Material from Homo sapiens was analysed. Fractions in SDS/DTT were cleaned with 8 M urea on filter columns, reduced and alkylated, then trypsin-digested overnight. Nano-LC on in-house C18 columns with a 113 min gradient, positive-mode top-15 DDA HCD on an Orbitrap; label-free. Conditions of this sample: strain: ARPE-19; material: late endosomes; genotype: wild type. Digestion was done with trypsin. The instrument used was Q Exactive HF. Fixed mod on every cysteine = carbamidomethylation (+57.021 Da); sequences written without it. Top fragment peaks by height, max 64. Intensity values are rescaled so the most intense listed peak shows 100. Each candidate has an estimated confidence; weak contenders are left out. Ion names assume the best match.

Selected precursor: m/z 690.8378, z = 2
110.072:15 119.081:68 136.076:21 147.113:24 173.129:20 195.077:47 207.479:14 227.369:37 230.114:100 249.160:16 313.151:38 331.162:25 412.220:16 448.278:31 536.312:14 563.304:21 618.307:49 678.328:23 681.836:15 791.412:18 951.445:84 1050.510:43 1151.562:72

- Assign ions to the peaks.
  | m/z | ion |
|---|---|
| 147.11 | y1 |
| 230.11 | b2 |
| 313.15 | b3-18 |
| 331.16 | b3 |
| 412.22 | b4-18 |
| 448.28 | y4 |
| 563.30 | y5 |
| 678.33 | y6 |
| 681.84 | precursor-18^2 |
| 791.41 | y7 |
| 951.45 | y8 |
| 1050.51 | y9 |
| 1151.56 | y10 |

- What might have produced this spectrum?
  TQTVCLDDTTVK
Conf.: 0.99
Could also be: -

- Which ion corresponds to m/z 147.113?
  mz=147.113; ion=y1; description=the last residue (K), charge 1+

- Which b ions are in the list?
  b2 and b3.

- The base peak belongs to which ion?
  mz=230.114; ion=b2; description=the first 2 residues (TQ), charge 1+